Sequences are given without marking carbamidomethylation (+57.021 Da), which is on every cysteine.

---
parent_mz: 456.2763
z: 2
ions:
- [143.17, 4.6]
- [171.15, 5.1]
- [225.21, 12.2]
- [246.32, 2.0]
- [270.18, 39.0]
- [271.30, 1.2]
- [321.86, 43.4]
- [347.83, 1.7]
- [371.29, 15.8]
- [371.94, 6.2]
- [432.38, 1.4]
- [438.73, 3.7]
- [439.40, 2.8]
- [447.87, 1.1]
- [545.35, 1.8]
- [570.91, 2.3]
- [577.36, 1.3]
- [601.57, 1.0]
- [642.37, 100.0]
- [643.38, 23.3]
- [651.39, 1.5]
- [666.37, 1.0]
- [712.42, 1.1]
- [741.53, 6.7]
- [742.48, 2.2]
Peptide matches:
1) GLVPLWAR [secure]
Elemental formula: C44H70N12O9 | Bonds covered: 3 of 7 | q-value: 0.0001 | Observed mass: 910.538 Da
Annotated peaks: 143.17 = a2 | 171.15 = b2 | 246.32 = y2 | 270.18 = b3 | 321.86 = y5^2 | 371.29 = y6^2 | 642.37 = y5 | 643.38 = y5 M+1 | 741.53 = y6 | 742.48 = y6 M+1

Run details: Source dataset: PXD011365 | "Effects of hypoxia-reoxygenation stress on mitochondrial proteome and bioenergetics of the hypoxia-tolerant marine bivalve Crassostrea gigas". The sample under study is from Magallana gigas. Sample details: material: gill mitochondria; extract: phosphoprotein-enriched mitochondrial proteins. The protein sample was treated with trypsin for digestion. The fragment scans are low resolution (about ±0.5 m/z).